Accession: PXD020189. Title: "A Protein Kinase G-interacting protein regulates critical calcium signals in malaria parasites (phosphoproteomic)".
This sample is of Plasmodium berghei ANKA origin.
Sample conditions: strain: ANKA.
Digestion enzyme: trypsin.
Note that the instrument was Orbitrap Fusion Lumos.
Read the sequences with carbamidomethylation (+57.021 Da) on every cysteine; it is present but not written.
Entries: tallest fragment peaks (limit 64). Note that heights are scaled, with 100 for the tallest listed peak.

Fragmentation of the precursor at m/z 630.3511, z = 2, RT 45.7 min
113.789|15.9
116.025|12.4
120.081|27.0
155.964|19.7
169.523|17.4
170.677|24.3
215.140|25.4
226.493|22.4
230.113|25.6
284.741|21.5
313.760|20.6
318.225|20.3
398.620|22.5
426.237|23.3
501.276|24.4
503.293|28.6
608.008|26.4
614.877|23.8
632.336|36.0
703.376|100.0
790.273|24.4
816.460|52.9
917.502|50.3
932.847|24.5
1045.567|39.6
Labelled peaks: b2 = 215.14; int. TQ = 230.11; b4-H2O = 426.24; y4 = 503.29; y5 = 632.34; y6 = 703.38; y7 = 816.46; y8 = 917.50; y9 = 1045.57
Candidate sequences: {"ITQTLAEISQR": "99%"}
Mass error: -0.4 ppm
Bonds covered: 6 of 10
Source protein: phosphoinositide 5-phosphatase (PBANKA_0803200, A0A509AI70)
Protein positions: 1739-1749
Protein's organism: Plasmodium berghei
Measured neutral mass: 1258.688 Da
Residues whose order the peaks leave open: I1-T2, I8-R11